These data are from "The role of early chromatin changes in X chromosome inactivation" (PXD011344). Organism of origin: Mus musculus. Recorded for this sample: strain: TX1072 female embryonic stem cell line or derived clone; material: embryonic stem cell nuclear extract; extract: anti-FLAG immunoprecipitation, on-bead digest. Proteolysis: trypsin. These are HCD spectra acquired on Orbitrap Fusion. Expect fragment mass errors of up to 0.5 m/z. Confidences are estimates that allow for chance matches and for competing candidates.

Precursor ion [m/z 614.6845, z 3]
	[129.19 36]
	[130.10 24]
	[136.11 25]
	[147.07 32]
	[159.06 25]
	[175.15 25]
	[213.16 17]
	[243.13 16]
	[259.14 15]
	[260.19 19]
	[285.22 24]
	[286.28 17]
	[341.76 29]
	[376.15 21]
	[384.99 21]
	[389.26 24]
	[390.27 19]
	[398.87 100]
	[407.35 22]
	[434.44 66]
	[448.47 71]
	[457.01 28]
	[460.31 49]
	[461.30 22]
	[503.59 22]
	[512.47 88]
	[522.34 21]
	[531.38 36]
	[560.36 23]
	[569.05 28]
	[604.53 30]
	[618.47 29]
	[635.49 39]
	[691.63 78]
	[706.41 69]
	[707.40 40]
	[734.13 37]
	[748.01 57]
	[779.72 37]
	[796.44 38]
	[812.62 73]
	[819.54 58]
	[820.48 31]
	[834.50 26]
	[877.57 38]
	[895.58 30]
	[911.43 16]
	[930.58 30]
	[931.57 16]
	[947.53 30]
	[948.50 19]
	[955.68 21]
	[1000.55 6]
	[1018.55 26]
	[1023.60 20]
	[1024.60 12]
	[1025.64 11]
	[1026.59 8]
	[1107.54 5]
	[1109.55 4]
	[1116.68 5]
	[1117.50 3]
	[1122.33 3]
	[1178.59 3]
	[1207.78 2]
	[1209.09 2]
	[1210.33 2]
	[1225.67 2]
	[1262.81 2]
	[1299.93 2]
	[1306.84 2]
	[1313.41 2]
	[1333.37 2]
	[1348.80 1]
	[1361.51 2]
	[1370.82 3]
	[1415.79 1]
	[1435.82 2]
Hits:
  FHRLQNVQIALDFLK - 0.99
PTMs: none; Formula: C86H136N24O21; Backbone bonds with an ion: 11 of 14; Protein: Microtubule-actin cross-linking factor 1, isoforms 1/2/3/4 (Macf1, Q9QXZ0); Taxon: Mus musculus
What each peak is: {"398.87": "b6^2", "512.47": "b8^2", "448.47": "b7^2", "706.41": "y6", "819.54": "y7", "707.40": "y6 iso1", "635.49": "y5", "796.44": "b6", "779.72": "y13^2", "129.19": "y1-18", "147.07": "y1", "820.48": "y7 iso1", "895.58": "b7", "947.53": "y8", "604.53": "b10^2", "618.47": "y5-17", "341.76": "b5^2", "569.05": "b9^2", "285.22": "b2", "389.26": "y3-18", "407.35": "y3", "522.34": "y4", "1023.60": "b8", "260.19": "y2", "948.50": "y8 iso1", "243.13": "y2-17", "1024.60": "b8 iso1", "1435.82": "b12", "1207.78": "b10"}